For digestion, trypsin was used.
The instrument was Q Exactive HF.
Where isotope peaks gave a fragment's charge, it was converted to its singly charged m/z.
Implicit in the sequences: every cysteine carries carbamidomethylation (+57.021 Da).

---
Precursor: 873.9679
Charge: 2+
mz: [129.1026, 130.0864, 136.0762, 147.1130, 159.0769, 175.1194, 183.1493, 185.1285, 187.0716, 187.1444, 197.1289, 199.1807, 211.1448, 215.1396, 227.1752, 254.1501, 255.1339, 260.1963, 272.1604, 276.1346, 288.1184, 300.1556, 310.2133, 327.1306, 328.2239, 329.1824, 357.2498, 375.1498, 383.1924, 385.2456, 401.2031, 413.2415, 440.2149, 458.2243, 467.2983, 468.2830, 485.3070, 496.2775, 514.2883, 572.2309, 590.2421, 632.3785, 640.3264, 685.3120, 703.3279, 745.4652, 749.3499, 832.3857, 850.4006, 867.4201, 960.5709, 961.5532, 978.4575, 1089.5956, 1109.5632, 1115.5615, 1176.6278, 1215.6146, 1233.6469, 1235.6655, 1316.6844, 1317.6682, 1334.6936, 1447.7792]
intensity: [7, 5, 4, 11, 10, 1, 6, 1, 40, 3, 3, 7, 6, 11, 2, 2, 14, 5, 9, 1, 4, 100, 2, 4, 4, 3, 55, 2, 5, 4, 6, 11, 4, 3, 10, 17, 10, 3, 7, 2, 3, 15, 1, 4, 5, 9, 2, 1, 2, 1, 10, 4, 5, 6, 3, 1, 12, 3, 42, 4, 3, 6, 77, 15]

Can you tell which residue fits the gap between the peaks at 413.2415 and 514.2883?
Gap of 101.0468 observed, consistent with residue mass 101.0477 for threonine (T).

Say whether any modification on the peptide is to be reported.
The answer is no.

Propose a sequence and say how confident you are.
DALITGSESQLFQPLK (prob. 0.99)

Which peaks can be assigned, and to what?
147.11  y1
260.20  y2
357.25  y3
485.31  y4
632.38  y5
745.47  y6
1089.60  y9
1176.63  y10
1233.65  y11
1334.69  y12
1447.78  y13
187.07  b2
300.16  b3
413.24  b4
514.29  b5
1115.56  b11
129.10  y1-H2O
130.09  y1-NH3
467.30  y4-H2O
468.28  y4-NH3
1316.68  y12-H2O
1317.67  y12-NH3
496.28  b5-H2O
640.33  b7-H2O
159.08  a2
272.16  a3
385.25  a4
183.15  int(PL-CO)
185.13  int(AL)
187.14  int(IT-CO)
197.13  int(IT-H2O)
199.18  int(LI-CO)
211.14  int(PL)
215.14  int(IT)
227.18  int(LI)
276.13  int(FQ)
310.21  int(LIT-H2O)
328.22  int(LIT)
329.18  int(SQL)
375.15  int(TGSE)
458.22  int(ESQL)